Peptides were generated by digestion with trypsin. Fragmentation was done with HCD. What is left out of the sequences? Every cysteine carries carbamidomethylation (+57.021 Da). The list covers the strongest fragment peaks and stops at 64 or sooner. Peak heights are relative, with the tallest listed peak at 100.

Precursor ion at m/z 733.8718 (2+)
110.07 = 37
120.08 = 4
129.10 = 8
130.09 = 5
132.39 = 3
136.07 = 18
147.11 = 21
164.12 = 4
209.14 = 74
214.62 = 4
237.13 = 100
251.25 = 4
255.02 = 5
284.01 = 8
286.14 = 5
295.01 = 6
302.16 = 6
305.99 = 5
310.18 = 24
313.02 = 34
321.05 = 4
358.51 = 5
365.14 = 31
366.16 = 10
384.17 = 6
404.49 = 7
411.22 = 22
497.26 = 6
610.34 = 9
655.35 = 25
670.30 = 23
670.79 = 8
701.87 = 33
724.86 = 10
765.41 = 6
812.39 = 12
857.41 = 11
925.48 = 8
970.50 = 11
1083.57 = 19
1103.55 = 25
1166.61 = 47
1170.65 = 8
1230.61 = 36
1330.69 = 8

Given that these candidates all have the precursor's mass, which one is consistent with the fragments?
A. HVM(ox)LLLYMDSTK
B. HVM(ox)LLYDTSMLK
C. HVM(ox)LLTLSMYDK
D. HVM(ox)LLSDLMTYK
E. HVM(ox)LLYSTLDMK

The answer is D.

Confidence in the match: 0.99
What each peak is:
147.11	y1
310.18	y2
411.22	y3
655.35	y5
857.41	y7
1083.57	y9
1230.61	y10
237.13	b2
384.17	b3
610.34	b5
812.39	b7
925.48	b8
129.10	y1-18
130.09	y1-17
1166.61	y10-64
366.16	b3-18
209.14	a2
701.87	precursor-64(2+)
724.86	precursor-18(2+)
110.07	immonium H
136.07	immonium Y